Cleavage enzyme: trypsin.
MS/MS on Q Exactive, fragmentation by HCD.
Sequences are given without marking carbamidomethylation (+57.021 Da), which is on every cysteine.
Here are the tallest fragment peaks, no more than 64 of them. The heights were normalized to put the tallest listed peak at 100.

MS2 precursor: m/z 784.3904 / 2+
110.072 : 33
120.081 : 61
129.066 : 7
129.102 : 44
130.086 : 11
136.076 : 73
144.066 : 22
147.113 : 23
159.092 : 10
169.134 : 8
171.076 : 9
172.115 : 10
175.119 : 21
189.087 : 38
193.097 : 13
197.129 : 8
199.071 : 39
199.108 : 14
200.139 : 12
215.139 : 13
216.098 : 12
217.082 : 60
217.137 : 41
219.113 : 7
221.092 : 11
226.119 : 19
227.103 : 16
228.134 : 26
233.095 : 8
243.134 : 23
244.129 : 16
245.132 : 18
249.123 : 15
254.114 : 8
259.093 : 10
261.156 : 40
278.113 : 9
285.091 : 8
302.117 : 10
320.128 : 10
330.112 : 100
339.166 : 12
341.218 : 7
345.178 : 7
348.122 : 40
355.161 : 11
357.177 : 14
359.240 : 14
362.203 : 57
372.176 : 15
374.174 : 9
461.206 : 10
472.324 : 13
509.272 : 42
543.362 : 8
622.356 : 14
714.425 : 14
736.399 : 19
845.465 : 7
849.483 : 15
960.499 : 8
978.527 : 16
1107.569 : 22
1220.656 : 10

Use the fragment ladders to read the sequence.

Precursor neutral mass is 1566.766 Da (m/z 784.3904, charge state 2+).

y-ion ladder, read starting at the C-terminus, from H2O plus a proton (19.018):
y1 147.113: +128.095 = K
y2 261.156: +114.043 = N
y3 362.203: +101.047 = T
y4 509.272: +147.069 = F
y5 622.356: +113.084 = L/I
y6 736.399: +114.043 = N
y7 849.483: +113.084 = L/I
y8 978.527: +129.044 = E
y9 1107.569: +129.042 = E
y10 1220.656: +113.087 = L/I
Remaining mass between the last y ion and MH+: 347.12 = a gap, left open

The b series goes from the N-terminus, and its starting value is a proton (1.007):
b2 217.082: +216.075 = a gap that may be D + T, or E + S (this step gives no order)
b3 348.122: +131.040 = M
b4 461.206: +113.084 = L/I

These steps get as far as {216.075}MLEELNLFTNK, leaving the gaps open. L stands for leucine or isoleucine, which have the same mass.

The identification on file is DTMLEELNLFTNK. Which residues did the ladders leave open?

216.075: DT, 216.075 by calculation
The whole peptide comes to 1566.760 Da, against 1566.766 measured.

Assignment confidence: very high, 99%
Assignments: 147.113 is y1; 261.156 is y2; 362.203 is y3; 509.272 is y4; 622.356 is y5; 736.399 is y6; 849.483 is y7; 978.527 is y8; 1107.569 is y9; 1220.656 is y10; 217.082 is b2; 348.122 is b3; 461.206 is b4; 129.102 is y1-H2O; 130.086 is y1-NH3; 244.129 is y2-NH3; 345.178 is y3-NH3; 199.071 is b2-H2O; 330.112 is b3-H2O; 189.087 is a2; 320.128 is a3; 200.139 is internal LN-CO; 215.139 is internal LE-CO; 216.098 is internal TN; 217.137 is internal ML-CO; 228.134 is internal LN; 233.095 is internal TM; 243.134 is internal LE; 245.132 is internal ML; 249.123 is internal FT; 259.093 is internal EE; 339.166 is internal ELN-H2O; 341.218 is internal LNL; 357.177 is internal ELN; 372.176 is internal LEE; 374.174 is internal MLE; 120.081 is imm(F)